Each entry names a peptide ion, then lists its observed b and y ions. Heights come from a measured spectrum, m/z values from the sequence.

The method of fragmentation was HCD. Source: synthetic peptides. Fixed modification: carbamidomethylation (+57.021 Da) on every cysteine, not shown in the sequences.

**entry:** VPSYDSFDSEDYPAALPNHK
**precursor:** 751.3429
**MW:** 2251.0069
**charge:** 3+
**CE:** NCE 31
147.1128	27 (y1)
197.1284	9 (b2)
284.1717	34 (y2)
375.7165	2 (y7++)
424.2429	70 (y8++)
447.2238	4 (b4)
495.2674	71 (y4)
505.7745	6 (y9++)
562.2507	9 (b5)
563.2880	4 (y10++)
608.3515	25 (y5)
649.2828	6 (b6)
679.3886	30 (y6)
750.4257	40 (y7)
796.3512	7 (b7)
802.3730	3 (y14++)
847.4785	100 (y8)
911.3781	24 (b8)
998.4102	4 (b9)
1010.5418	7 (y9)
1028.4502	4 (y18++)
1125.5687	3 (y10)
1127.4528	5 (b10)
1242.4797	49 (b11)
1341.6433	2 (y12)
1405.5431	10 (b12)

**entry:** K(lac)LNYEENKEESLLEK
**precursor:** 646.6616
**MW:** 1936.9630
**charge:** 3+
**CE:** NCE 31
147.1128	64 (y1)
276.1554	65 (y2)
314.2074	37 (b2)
389.2395	24 (y3)
428.2504	28 (b3)
488.2715	1 (y8++)
502.3235	7 (y4)
545.2930	21 (y9++)
589.3555	13 (y5)
591.3137	10 (b4)
609.8143	6 (y10++)
610.7933	1 (b9++)
674.3356	15 (y11++)
718.3981	20 (y6)
720.3563	1 (b5)
755.8672	27 (y12++)
812.8887	100 (y13++)
847.4407	46 (y7)
849.3989	3 (b6)
869.4307	23 (y14++)
963.4418	5 (b7)
975.5357	11 (y8)
1089.5786	8 (y9)
1218.6212	8 (y10)
1347.6638	3 (y11)
1349.6219	1 (b10)
1510.7272	2 (y12)

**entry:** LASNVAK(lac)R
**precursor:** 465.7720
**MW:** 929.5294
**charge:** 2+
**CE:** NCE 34
175.1190	15 (y1)
185.1284	26 (b2)
272.1605	6 (b3)
273.1739	1 (y4++)
330.1954	1 (y5++)
373.7114	1 (y6++)
375.2350	14 (y2)
386.2034	1 (b4)
409.2299	1 (y7++)
446.2722	53 (y3)
485.2718	1 (b5)
545.3406	25 (y4)
659.3835	22 (y5)
746.4155	100 (y6)
817.4526	42 (y7)

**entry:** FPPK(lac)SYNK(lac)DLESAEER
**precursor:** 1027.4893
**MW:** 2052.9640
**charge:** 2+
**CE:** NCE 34
175.1190	51 (y1)
245.1284	29 (b2)
304.1616	29 (y2)
542.2973	7 (b4)
591.2733	30 (y5)
720.3159	9 (y6)
833.4000	34 (y7)
905.4287	33 (y14++)
906.4356	16 (b7)
948.4269	22 (y8)
953.9551	100 (y15++)
1148.5430	13 (y9)
1262.5859	24 (y10)
1425.6492	15 (y11)
1512.6813	55 (y12)
1809.8501	50 (y14)

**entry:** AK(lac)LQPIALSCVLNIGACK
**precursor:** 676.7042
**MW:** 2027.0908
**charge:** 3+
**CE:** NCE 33
147.1128	16 (y1)
257.1552	5 (b4++)
272.1605	100 (b2)
305.6816	8 (b5++)
362.2236	29 (b6++)
385.2445	43 (b3)
397.7422	46 (b7++)
435.2020	27 (y4)
454.2842	12 (b8++)
497.8002	4 (b9++)
513.3031	74 (b4)
610.3559	22 (b5)
723.4399	30 (b6)
794.4771	86 (b7)
907.5612	15 (b8)

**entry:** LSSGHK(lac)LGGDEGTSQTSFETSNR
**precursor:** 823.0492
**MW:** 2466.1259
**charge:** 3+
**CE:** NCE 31
175.1190	24 (y1)
201.1234	21 (b2)
239.1244	10 (y4++)
289.1619	5 (y2)
345.1768	9 (b4)
376.1939	20 (y3)
455.2431	6 (b9++)
471.2198	4 (y8++)
477.2416	33 (y4)
482.2358	9 (b5)
605.7886	26 (b12++)
606.2842	18 (y5)
629.2889	7 (y11++)
682.3519	41 (b6)
722.3210	4 (y13++)
753.3526	47 (y6)
763.8577	6 (b15++)
840.3846	100 (y7)
941.4323	54 (y8)
1024.5059	5 (b10)
1046.4769	7 (b20++)
1069.4908	20 (y9)
1156.5229	36 (y10)
1210.5698	4 (b12)
1257.5706	14 (y11)
1311.6176	5 (b13)
1398.6495	2 (b14)

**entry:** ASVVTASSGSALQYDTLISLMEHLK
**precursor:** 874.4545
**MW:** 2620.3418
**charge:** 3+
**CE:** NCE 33
147.1128	9 (y1)
159.0764	16 (b2)
258.1448	64 (b3)
260.1969	10 (y2)
357.2133	19 (b4)
397.2558	36 (y3)
458.2609	10 (b5)
526.2984	24 (y4)
657.3389	35 (y5)
770.4229	19 (y6)
857.4550	100 (y7)
887.9741	6 (y15++)
970.5390	63 (y8)
1003.5168	8 (y18++)
1047.0328	8 (y19++)
1083.6230	30 (y9)
1133.0752	6 (y21++)
1184.6708	35 (y10)
1299.6978	70 (y11)
1462.7610	94 (y12)
1590.8196	40 (y13)
1703.9037	23 (y14)

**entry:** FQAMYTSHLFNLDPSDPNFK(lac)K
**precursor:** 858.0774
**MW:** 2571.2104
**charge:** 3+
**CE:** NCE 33
147.1128	40 (y1)
276.1343	82 (b2)
347.1714	41 (b3)
347.2289	25 (y2)
478.2119	5 (b4)
494.2973	14 (y3)
502.7560	15 (y8++)
705.3930	100 (y5)
820.4199	7 (y6)
833.3901	5 (b14++)
907.4520	11 (y7)
1004.5048	77 (y8)
1346.6587	16 (y11)
1493.7271	10 (y12)
1568.7202	8 (b13)

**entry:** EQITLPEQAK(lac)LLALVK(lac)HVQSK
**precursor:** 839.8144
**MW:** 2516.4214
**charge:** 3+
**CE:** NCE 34
147.1128	21 (y1)
234.1448	12 (y2)
258.1085	76 (b2)
362.2034	16 (y3)
371.1925	19 (b3)
461.2718	16 (y4)
598.3307	35 (y5)
754.4639	12 (y12++)
798.4468	38 (y6)
897.5153	35 (y7)
967.0595	100 (y16++)
1010.5993	35 (y8)
1023.6015	26 (y17++)
1081.6365	66 (y9)
1194.7205	44 (y10)
1307.8046	46 (y11)
1507.9207	18 (y12)
1578.9578	19 (y13)

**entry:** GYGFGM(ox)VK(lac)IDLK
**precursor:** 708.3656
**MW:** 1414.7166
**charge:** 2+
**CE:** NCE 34
147.1128	100 (y1)
221.0921	35 (b2)
260.1969	70 (y2)
278.1135	41 (b3)
375.2238	31 (y3)
488.3079	29 (y4)
688.4240	20 (y5)
787.4924	26 (y6)
1156.5343	35 (b10)

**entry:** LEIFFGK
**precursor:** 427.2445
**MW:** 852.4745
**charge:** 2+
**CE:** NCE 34
147.1128	20 (y1)
204.1343	74 (y2)
243.1339	67 (b2)
351.2027	100 (y3)
356.2180	2 (b3)
498.2711	55 (y4)
611.3552	39 (y5)
740.3978	22 (y6)

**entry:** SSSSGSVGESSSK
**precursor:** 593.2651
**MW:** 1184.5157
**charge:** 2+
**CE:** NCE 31
147.1128	4 (y1)
175.0713	66 (b2)
234.1448	14 (y2)
262.1034	4 (b3)
321.1768	6 (y3)
347.1743	4 (y7++)
349.1354	1 (b4)
406.1569	4 (b5)
408.2089	30 (y4)
493.1889	2 (b6)
537.2515	12 (y5)
592.2573	1 (b7)
594.2729	100 (y6)
693.3414	47 (y7)
778.3214	4 (b9)
780.3734	40 (y8)
837.3948	78 (y9)
865.3534	3 (b10)
924.4269	60 (y10)
1011.4589	60 (y11)
1098.4910	1 (y12)